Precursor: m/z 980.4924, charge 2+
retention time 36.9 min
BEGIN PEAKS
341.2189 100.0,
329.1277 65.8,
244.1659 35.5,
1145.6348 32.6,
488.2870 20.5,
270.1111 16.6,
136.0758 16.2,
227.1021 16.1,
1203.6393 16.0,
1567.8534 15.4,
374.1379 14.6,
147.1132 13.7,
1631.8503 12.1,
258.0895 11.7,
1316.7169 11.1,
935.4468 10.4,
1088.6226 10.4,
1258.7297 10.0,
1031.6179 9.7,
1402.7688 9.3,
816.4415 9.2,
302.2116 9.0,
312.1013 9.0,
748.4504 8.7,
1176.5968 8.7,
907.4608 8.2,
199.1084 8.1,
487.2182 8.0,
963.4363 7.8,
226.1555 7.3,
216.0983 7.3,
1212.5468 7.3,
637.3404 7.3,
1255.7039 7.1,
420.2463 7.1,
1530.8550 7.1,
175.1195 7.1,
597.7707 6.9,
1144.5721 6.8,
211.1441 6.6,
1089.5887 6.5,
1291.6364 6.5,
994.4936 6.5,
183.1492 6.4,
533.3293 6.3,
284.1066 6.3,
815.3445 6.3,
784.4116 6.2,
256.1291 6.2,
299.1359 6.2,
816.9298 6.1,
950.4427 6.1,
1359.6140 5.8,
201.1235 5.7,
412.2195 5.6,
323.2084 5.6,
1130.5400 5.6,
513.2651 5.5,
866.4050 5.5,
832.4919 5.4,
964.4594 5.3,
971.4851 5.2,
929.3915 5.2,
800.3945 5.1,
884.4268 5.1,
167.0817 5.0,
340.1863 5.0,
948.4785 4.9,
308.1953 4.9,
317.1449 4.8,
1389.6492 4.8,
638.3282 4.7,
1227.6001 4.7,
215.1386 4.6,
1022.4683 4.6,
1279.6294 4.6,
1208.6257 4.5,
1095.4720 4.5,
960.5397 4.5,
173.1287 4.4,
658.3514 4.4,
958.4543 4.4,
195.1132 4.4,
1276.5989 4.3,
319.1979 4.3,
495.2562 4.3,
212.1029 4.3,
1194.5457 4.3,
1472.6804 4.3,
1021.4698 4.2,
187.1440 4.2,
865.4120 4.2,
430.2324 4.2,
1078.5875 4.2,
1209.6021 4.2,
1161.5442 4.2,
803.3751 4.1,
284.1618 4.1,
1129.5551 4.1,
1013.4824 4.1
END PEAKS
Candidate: C[Carbamidomethyl]PAPEM[Oxidation]LGGPSVFIFPPK (0.99)
Modifications: carbamidomethylation on C1 and oxidation on M6; Calculated mass: 1958.9634 Da; Bonds covered: 12 of 17; Precursor neutral mass: 1958.970 Da; Residues whose order the peaks leave open: C1-P2, P4-M6, P10-V12
Identified fragments:
y1+ 147.1132
int(PP) 195.1132
int(PE-CO) 199.1084
int(GGP) 212.1029
y2-H2O+ 226.1555
int(PE) 227.1021
y2+ 244.1659
b2+ 258.0895
int(PSV) 284.1618
int(GGPS) 299.1359
y3-H2O+ 323.2084
b3+ 329.1277
y3+ 341.2189
int(PEM[Oxidation]) 374.1379
y4+ 488.2870
y6+ 748.4504
b7+ 815.3445
y15++ 816.4415
b9+ 929.3915
prec-H2O++ 971.4851
y10+ 1088.6226
b11-H2O+ 1095.4720
y11+ 1145.6348
b12-H2O+ 1194.5457
b12+ 1212.5468
y12+ 1258.7297
b13+ 1359.6140
b14+ 1472.6804
y15-CH4SO+ 1567.8534
y15+ 1631.8503

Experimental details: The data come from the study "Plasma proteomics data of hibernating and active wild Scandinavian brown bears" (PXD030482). The origin of the sample is Ursus arctos arctos. EDTA plasma denatured with deoxycholate, reduced, alkylated, 50K MWCO filtration, permeate trypsin digested, StageTip desalted; nanoLC (C18, 60 min gradient) Q Exactive HF, data-dependent top-20 HCD, positive mode. Digested with trypsin. Acquisition: HCD on Q Exactive HF.